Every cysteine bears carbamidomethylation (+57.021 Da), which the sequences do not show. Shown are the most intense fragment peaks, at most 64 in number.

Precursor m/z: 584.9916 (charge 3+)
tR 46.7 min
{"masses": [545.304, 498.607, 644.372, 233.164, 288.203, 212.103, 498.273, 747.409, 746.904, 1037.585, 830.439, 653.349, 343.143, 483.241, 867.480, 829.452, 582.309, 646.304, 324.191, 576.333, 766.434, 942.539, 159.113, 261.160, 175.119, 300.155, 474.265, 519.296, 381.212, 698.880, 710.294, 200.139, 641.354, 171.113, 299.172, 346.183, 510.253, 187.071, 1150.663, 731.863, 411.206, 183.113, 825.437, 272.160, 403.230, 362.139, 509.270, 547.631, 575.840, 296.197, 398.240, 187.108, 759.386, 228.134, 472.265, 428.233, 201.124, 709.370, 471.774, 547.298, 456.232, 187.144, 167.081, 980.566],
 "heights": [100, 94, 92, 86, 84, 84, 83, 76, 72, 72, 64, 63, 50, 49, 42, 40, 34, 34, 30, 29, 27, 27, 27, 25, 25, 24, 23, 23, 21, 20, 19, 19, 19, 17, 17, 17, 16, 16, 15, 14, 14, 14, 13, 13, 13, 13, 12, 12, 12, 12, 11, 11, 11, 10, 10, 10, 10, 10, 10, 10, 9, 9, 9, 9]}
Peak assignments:
| m/z | ion |
|---|---|
| 175.12 | y1 +R |
| 346.18 | y3 +NG |
| 483.24 | y4 +H |
| 582.31 | y5 +V |
| 653.35 | y6 +A |
| 766.43 | y7 +I |
| 867.48 | y8 +T |
| 980.57 | y9 +L |
| 1037.59 | y10 +G |
| 519.30 | y10++ |
| 1150.66 | y11 +I |
| 575.84 | y11++ |
| 641.35 | y12++ +M |
| 746.90 | y14++ +PN |
| 498.27 | y14+++ |
| 547.30 | y15+++ +F |
| 261.16 | b2 +IF |
| 233.16 | a2 |
| 272.16 | internal-GLT |
| 343.14 | internal-PNM |
| 498.61 | y14+++ 13C |
| 547.63 | y15+++ 13C |
| 747.41 | y14++ 13C |
Assignment: IFPNMIGLTIAVHNGR
Confidence in the match: 99%
Close rivals: none
Mods: none
Elemental formula: C79H129N23O20S
Share of listed intensity explained: 47%
Backbone bonds with an ion: 13 of 15
Measured neutral mass: 1751.953 Da
Specificity: one end was not made by the enzyme

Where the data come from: Conditions of this sample: method: data-dependent acquisition. The digesting enzyme was trypsin. Fragmentation | HCD.